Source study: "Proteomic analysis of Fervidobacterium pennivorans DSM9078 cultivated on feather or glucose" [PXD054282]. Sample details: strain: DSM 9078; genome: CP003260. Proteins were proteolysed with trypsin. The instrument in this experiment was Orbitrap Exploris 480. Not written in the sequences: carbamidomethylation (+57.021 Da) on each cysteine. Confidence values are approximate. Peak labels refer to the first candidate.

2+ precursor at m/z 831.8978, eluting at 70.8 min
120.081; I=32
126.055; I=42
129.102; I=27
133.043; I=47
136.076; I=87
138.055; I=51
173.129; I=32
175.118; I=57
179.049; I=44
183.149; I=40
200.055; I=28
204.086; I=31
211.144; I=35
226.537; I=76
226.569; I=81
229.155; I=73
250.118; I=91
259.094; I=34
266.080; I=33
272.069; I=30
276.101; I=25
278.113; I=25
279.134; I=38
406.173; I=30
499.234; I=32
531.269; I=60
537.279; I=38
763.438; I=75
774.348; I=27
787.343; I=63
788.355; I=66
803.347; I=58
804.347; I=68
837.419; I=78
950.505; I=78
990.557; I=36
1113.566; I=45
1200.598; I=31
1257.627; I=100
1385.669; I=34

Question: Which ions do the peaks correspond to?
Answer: 175.118 = y1; 537.279 = y4; 837.419 = y7; 950.505 = y8; 1113.566 = y9; 1200.598 = y10; 1257.627 = y11; 1385.669 = y12; 278.113 = b2; 406.173 = b3; 250.118 = a2; 120.081 = immonium F; 136.076 = immonium Y

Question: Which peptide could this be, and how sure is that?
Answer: NYQGSYLSNVFSQR (prob. 99%)